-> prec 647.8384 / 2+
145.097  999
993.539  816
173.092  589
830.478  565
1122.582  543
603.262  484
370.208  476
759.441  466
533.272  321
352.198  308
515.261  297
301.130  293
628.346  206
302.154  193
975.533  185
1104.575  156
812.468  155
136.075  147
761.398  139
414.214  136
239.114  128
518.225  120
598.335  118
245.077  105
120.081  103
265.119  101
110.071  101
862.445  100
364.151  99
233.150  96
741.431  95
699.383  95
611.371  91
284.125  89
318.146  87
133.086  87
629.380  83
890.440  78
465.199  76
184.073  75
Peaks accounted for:
233.15,y2 +TL
370.21,y3 +H
533.27,y4 +Y
759.44,y6 +LL
830.48,y7 +A
993.54,y8 +Y
1122.58,y9 +E
173.09,b2 +TA
465.20,b4 +EY
352.20,y3-H2O
515.26,y4-H2O
628.35,y5-H2O
741.43,y6-H2O
812.47,y7-H2O
975.53,y8-H2O
1104.58,y9-H2O
284.13,b3-H2O
518.23,b5-H2O
145.10,a2
239.11,internal HT
301.13,internal YH
364.15,internal AEY
414.21,internal LYH
110.07,H immonium
136.08,Y immonium
Call: TAEYALLYHTL
Estimated probability: 0.99
Could also be: none
Elemental formula: C61H91N13O18; Cleavages seen: 7 of 10; Protein: Diamine oxidase [copper-containing] (AOC1, P19801); Organism: Homo sapiens

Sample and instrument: The sample derives from Homo sapiens. Conditions of this sample: material: primary tumor tissue (rectum); clinical group: rectum adenocarcinoma; extract: HLA class I peptides (W6/32 immunoprecipitation). Protease treatment was omitted before the peptides were measured. Which instrument? Orbitrap Ascend.